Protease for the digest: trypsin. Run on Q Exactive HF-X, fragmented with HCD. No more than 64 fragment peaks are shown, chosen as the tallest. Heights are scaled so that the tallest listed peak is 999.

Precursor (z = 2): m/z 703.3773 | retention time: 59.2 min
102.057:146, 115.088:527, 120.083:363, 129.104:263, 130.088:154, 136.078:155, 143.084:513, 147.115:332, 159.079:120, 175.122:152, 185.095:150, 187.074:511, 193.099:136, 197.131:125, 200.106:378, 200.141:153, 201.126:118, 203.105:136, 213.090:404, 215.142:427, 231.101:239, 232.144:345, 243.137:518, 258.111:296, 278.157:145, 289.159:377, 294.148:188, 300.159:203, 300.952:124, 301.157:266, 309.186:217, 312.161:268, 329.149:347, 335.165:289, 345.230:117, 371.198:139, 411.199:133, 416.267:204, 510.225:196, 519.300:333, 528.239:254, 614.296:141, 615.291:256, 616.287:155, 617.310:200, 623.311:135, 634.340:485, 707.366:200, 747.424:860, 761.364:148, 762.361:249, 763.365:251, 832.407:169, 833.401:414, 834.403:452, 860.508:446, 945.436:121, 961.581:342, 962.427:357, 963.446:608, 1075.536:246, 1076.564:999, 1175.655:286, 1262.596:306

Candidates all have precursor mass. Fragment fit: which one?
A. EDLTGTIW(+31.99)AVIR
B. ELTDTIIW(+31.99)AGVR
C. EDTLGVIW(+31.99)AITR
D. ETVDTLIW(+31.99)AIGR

D
Matched b and y ions: 1 for A, 3 for B, 2 for C and 9 for D.

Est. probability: 90%
Explained peaks:
175.122 → y1
232.144 → y2
345.230 → y3
416.267 → y4
634.340 → y5
747.424 → y6
860.508 → y7
1175.655 → y10
231.101 → b2
617.310 → y5-NH3
213.090 → b2-H2O
312.161 → b3-H2O
528.239 → b5-H2O
102.057 → a1
203.105 → a2